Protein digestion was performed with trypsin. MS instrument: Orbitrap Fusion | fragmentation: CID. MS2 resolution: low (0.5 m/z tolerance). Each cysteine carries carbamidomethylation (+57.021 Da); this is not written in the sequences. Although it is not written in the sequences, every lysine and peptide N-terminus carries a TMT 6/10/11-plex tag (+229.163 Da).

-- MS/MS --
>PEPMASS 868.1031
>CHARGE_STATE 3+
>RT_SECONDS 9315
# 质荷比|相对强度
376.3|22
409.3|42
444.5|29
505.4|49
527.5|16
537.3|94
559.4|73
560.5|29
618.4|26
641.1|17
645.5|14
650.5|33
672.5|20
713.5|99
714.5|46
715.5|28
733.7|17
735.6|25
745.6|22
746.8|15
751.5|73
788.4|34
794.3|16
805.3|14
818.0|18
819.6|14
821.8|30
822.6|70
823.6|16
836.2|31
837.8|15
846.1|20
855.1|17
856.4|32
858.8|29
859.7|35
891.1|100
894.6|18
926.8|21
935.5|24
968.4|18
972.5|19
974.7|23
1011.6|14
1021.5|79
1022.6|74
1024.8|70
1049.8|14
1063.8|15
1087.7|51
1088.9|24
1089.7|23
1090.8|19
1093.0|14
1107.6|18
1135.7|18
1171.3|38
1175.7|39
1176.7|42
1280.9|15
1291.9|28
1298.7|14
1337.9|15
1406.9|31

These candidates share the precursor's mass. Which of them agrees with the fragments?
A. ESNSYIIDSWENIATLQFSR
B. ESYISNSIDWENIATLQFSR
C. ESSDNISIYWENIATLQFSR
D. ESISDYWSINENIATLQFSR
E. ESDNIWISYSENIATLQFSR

E
b and y ion matches: 10 for A, 8 for B, 8 for C, 11 for D and 14 for E.

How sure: almost certain, 99%
What each peak is: 891.1 is b13 2+; 537.3 is y4; 1021.5 is y17 2+; 751.5 is y6; 822.6 is y7; 1024.8 is b16-H2O 2+; 1087.7 is b7; 409.3 is y3; 1171.3 is b18 2+; 788.4 is b5; 650.5 is y5; 935.5 is y8; 974.7 is b6; 376.3 is y6 2+; 926.8 is b14 2+; 823.6 is y7 iso1; 1049.8 is y9